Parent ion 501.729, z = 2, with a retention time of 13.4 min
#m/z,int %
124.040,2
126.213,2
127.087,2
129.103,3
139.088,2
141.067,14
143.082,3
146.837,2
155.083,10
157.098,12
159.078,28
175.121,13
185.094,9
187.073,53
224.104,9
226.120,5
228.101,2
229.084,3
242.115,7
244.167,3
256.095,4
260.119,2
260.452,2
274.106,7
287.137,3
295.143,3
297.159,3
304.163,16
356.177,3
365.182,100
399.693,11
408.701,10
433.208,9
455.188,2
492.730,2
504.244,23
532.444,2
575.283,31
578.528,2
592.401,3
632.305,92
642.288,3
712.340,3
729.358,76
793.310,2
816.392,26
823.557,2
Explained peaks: 175.121 y(1) +R | 304.163 y(2) +E | 433.208 y(3) +E | 504.244 y(4) +A | 575.283 y(5) +A | 632.305 y(6) +G | 729.358 y(7) +P | 365.182 y(7)^2+ | 816.392 y(8) +S | 408.701 y(8)^2+ | 187.073 b(2) +GE | 274.106 b(3) +S | 287.137 y(2)-NH3 | 356.177 y(7)-H2O^2+ | 399.693 y(8)-H2O^2+ | 256.095 b(3)-H2O | 159.078 a(2) | 492.730 prec-H2O^2+ | 127.087 internal PG-CO | 143.082 internal AA | 155.083 internal PG | 157.098 internal SP-CO | 185.094 internal SP | 224.104 internal SPG-H2O | 226.120 internal PGA | 242.115 internal SPG | 297.159 internal PGAA
Leading candidate: GESPGAAEER
Confidence: 0.99
Calculated mass: 1001.4414 Da
Cleavages seen: 8 of 9
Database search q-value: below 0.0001
Neutral mass: 1001.443 Da

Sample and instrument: Sample organism: Trichoplusia ni. Sample details: strain: High Five cells; material: purified recombinant human UBR4/KCMF1/CALM1 complex with copurified insect proteins; extract: HisTrap affinity and size-exclusion purification. Enzyme used for proteolysis: trypsin. Measured on Orbitrap Exploris 480 (HCD).